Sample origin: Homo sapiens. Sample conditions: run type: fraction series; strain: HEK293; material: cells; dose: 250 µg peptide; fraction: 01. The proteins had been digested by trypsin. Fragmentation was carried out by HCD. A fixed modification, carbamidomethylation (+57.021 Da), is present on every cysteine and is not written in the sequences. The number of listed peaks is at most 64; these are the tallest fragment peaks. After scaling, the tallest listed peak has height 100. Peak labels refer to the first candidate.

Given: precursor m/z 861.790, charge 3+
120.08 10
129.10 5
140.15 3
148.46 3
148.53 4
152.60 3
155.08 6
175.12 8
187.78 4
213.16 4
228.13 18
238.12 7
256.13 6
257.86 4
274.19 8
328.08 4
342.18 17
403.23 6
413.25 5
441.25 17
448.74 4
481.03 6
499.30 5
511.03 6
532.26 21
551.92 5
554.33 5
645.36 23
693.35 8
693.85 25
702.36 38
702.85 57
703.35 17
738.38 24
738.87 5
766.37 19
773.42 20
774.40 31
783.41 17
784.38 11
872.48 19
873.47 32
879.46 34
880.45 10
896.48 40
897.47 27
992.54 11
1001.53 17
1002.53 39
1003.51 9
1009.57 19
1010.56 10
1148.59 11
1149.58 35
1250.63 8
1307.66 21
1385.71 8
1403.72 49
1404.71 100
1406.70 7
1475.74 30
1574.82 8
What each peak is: 120.08 is F immonium, 155.08 is int(PG), 175.12 is y1, 213.16 is int(VI), 228.13 is b2, 238.12 is int(PGT-H2O), 256.13 is int(PGT), 274.19 is y2, 342.18 is b3, 403.23 is y3, 413.25 is a4, 441.25 is b4, 554.33 is b5, 645.36 is y5, 693.85 is y12-H2O²⁺, 702.85 is y12²⁺, 738.38 is y13²⁺, 766.37 is b7-NH3, 774.40 is y6, 783.41 is b7, 873.47 is y7, 879.46 is b8-NH3, 896.48 is b8, 992.54 is b9-NH3, 1009.57 is b9, 1149.58 is y9, 1250.63 is y10, 1307.66 is y11, 1404.71 is y12, 1475.74 is y13, 1574.82 is y14
Possible sequences:
* INNVIDNLIVAPGTFEVQ[Deamidated]IEEVR (confidence 90%)
Monoisotopic mass: 2582.3592 Da; Bond coverage: 18 of 22; Source protein: Interleukin enhancer-binding factor 2 (ILF2, Q12905); Residues: 81-103